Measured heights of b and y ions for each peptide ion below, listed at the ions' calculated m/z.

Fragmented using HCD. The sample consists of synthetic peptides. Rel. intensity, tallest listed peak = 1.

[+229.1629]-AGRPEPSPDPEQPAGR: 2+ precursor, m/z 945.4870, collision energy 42
  175.119 0.13 y1
  232.140 0.03 y2
  301.207 0.07 b1
  303.178 0.02 y3
  358.229 0.04 b2
  400.230 0.14 y4
  514.330 0.11 b3
  528.289 0.17 y5
  568.799 0.18 b9++
  617.325 0.02 b10++
  681.846 0.02 b11++
  740.425 0.09 b5
  745.875 0.03 b12++
  754.384 1.00 y7
  924.510 0.02 b7
  1136.590 0.44 b9
  1150.549 0.06 y11
  1362.685 0.03 b11

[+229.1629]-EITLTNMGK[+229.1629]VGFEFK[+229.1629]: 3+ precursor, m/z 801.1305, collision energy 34
  359.213 0.32 b1
  376.276 0.25 y1
  472.297 0.21 b2
  523.344 0.20 y2
  573.345 0.15 b3
  652.387 0.14 y3
  656.905 0.05 y7++
  685.416 0.15 y8++
  686.429 0.15 b4
  723.923 0.44 b9++
  750.936 0.11 y9++
  773.457 0.35 b10++
  787.476 0.11 b5
  799.455 0.09 y4
  801.968 1.00 b11++
  807.958 0.11 y10++
  856.477 0.33 y5
  858.481 0.20 y11++
  875.502 0.08 b12++
  901.519 0.06 b6
  915.023 0.09 y12++
  940.024 0.11 b13++
  955.545 0.14 y6
  965.547 0.22 y13++
  1013.558 0.03 b14++
  1022.089 0.15 y14++
  1032.560 0.04 b7
  1089.581 0.03 b8

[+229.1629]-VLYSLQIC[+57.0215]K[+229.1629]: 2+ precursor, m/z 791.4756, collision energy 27
  329.239 1.00 b1
  376.276 0.41 y1
  442.323 0.90 b2
  536.306 0.69 y2
  605.386 0.74 b3
  627.360 0.08 y8++
  649.390 0.46 y3
  692.418 0.27 b4
  777.449 0.51 y4
  805.502 0.42 b5
  890.533 0.30 y5
  933.561 0.53 b6
  977.565 0.64 y6
  1046.645 0.32 b7
  1140.628 0.74 y7
  1206.675 0.18 b8
  1253.713 0.74 y8

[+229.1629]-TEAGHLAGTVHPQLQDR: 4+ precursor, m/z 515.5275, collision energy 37
  175.119 0.28 y1
  290.146 0.04 y2
  331.218 0.04 b1
  363.193 0.72 b5++
  378.704 0.35 y6++
  418.204 0.08 y3
  419.735 0.26 b6++
  435.237 0.02 b11+++
  447.233 0.13 y7++
  455.253 0.19 b7++
  460.260 0.15 b2
  483.764 0.16 b8++
  491.264 0.03 y13+++
  496.767 0.02 y8++
  510.271 0.02 y14+++
  531.289 0.51 y4
  534.288 0.12 b9++
  547.291 0.02 y9++
  575.802 0.09 y10++
  583.822 0.03 b10++
  588.319 1.00 b4
  611.320 0.19 y11++
  652.351 0.03 b11++
  659.347 0.27 y5
  667.862 0.10 y12++
  725.378 0.23 b5
  756.400 1.00 y6
  838.462 0.04 b6
  893.459 0.16 y7
  909.499 0.02 b7
  966.521 0.02 b8
  992.527 0.03 y8
  1067.568 0.02 b9
  1150.596 0.02 y10
  1166.637 0.02 b10

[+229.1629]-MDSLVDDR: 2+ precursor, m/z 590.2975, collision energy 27
  175.119 0.36 y1
  290.146 1.00 y2
  361.211 0.03 b1
  405.173 0.01 y3
  476.238 0.12 b2
  563.270 0.02 b3
  676.354 0.05 b4
  704.357 0.08 y6
  775.422 0.05 b5
  819.384 0.02 y7
  890.449 0.48 b6
  1005.476 0.11 b7

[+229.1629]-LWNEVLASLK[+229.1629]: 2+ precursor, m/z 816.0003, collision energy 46
  343.254 1.00 b1
  376.276 0.46 y1
  489.360 0.18 y2
  529.334 0.29 b2
  576.392 0.24 y3
  643.377 0.38 b3
  647.429 0.19 y4
  760.513 0.11 y5
  772.419 0.66 b4
  859.581 0.04 y6
  871.488 0.23 b5
  984.572 0.10 b6
  988.624 0.01 y7
  1055.609 0.03 b7
  1102.667 0.01 y8
  1142.641 0.01 b8

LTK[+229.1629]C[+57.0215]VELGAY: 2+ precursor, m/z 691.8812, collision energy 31
  182.081 0.64 y1
  215.139 0.20 b2
  253.118 0.34 y2
  310.140 0.12 y3
  416.252 0.32 b5++
  423.224 0.17 y4
  480.773 0.33 b6++
  537.315 0.12 b7++
  565.826 0.17 b8++
  572.397 0.26 b3
  601.344 0.18 b9++
  732.428 0.21 b4
  831.496 0.38 b5
  960.539 1.00 b6
  1073.623 0.36 b7
  1130.644 0.21 b8
  1168.623 0.09 y8
  1201.681 0.08 b9

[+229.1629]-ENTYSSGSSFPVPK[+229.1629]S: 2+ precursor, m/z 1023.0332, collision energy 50
  359.213 1.00 b1
  463.308 0.23 y2
  473.256 0.83 b2
  560.361 0.72 y3
  574.303 0.75 b3
  659.429 0.04 y4
  736.385 0.02 y12++
  737.367 0.32 b4
  824.399 0.20 b5
  911.431 0.07 b6
  968.452 0.12 b7
  1055.484 0.09 b8
  1142.516 0.04 b9

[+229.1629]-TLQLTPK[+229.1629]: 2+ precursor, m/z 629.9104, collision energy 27
  331.218 0.35 b1
  376.276 0.14 y1
  444.302 0.35 b2
  473.328 1.00 y2
  572.361 0.38 b3
  574.376 0.39 y3
  685.445 0.36 b4
  687.460 0.28 y4
  786.492 0.48 b5
  815.519 0.16 y5
  928.603 0.14 y6

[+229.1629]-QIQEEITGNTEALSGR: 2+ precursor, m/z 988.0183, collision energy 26
  358.229 1.00 b1
  471.313 1.00 b2
  503.294 0.50 y5
  857.457 0.50 b5
  970.541 1.00 b6
  1005.496 0.50 y10
  1118.580 0.50 y11
  1247.623 0.50 y12
  1376.665 0.50 y13
  1472.743 0.50 b11
  1504.724 1.00 y14
  1617.808 0.50 y15

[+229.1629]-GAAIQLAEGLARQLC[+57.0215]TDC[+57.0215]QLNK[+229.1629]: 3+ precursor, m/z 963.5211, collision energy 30
  287.192 0.09 b1
  358.229 0.14 b2
  376.276 0.57 y1
  429.266 0.23 b3
  490.319 0.24 y2
  542.350 0.24 b4
  603.403 0.12 y3
  670.409 0.20 b5
  690.912 0.09 b12++
  754.941 0.07 b13++
  783.493 0.19 b6
  811.483 0.09 b14++
  832.924 0.07 y11++
  854.530 0.17 b7
  891.492 0.75 y5
  942.022 0.07 b16++
  953.495 0.52 y14++
  983.572 0.25 b8
  999.536 1.00 b17++
  1006.519 0.11 y6
  1018.017 0.09 y15++
  1053.535 0.16 y16++
  1079.551 0.08 b18++
  1110.077 0.07 y17++
  1143.580 0.16 b19++
  1153.678 0.08 b10
  1174.107 0.16 y18++
  1224.715 0.09 b11
  1230.649 0.12 y19++
  1257.144 0.23 b21++
  1266.167 0.21 y20++
  1301.686 0.10 y21++
  1380.681 0.07 y9

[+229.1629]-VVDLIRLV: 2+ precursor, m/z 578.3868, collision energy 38
  118.086 0.04 y1
  231.170 0.26 y2
  329.239 0.43 b1
  387.271 0.06 y3
  428.307 0.15 b2
  463.305 0.23 b6++
  500.355 0.04 y4
  543.334 1.00 b3
  613.440 0.57 y5
  656.418 0.53 b4
  728.466 0.09 y6
  769.502 0.17 b5
  827.535 0.13 y7

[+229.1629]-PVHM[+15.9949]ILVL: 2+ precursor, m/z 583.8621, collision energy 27
  231.170 0.03 y2
  355.696 0.27 b4++
  412.239 0.63 b5++
  426.291 0.02 b2
  468.781 1.00 b6++
  518.315 0.46 b7++
  563.350 0.03 b3
  710.386 0.03 b4
  823.470 0.04 b5
  936.554 0.03 b6

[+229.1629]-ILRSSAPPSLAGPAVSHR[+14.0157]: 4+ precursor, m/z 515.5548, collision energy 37
  189.135 0.29 y1
  256.651 0.02 y4++
  292.169 0.03 y5++
  326.194 0.08 y2
  340.696 0.32 y6++
  343.254 0.03 b1
  369.206 0.12 y7++
  404.725 0.03 y8++
  413.226 0.39 y3
  429.274 0.35 b6++
  477.800 0.15 b7++
  512.294 0.42 y4
  526.327 0.10 b8++
  569.843 1.00 b9++
  583.331 0.41 y5
  626.385 0.61 b10++
  661.903 0.26 b11++
  680.384 0.28 y6
  690.414 0.46 b12++
  737.405 0.25 y7
  774.459 0.02 b14++
  808.442 0.13 y8
  857.541 0.04 b6
  1138.678 0.04 b9